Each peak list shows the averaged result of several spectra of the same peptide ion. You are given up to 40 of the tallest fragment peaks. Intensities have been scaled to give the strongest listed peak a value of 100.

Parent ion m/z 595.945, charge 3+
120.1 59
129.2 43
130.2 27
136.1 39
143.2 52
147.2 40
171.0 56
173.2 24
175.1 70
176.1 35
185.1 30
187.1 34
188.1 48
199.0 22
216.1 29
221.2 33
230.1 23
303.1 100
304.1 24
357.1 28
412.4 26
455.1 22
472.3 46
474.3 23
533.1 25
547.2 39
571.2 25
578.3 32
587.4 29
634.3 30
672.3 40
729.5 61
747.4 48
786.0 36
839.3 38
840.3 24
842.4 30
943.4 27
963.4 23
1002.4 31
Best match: NTLGFNHYYEEDKR
Est. probability: 99%
Mods: none
Molecular formula: C79H112N22O26
Matched intensity: 44%
Order not shown by the fragments: N1-T2, G4-F5, N6-H7, Y9-E10, E11-D12
Fragment matches: immonium F 120.1 | immonium Y 136.1 | y(1) 175.1 | a(2) 188.1 | b(2)-17 199.0 | b(2) 216.1 | y(2) 303.1 | b(8)(2+) 474.3 | b(5) 533.1 | y(4) 547.2 | y(11)(2+) 729.5 | y(12)(2+) 786.0 | y(6) 839.3 | y(6) iso1 840.3 | y(7) 1002.4

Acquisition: This one is from Zea mays. Ion dissociation was performed by HCD. MS2 resolution: low (0.5 m/z tolerance).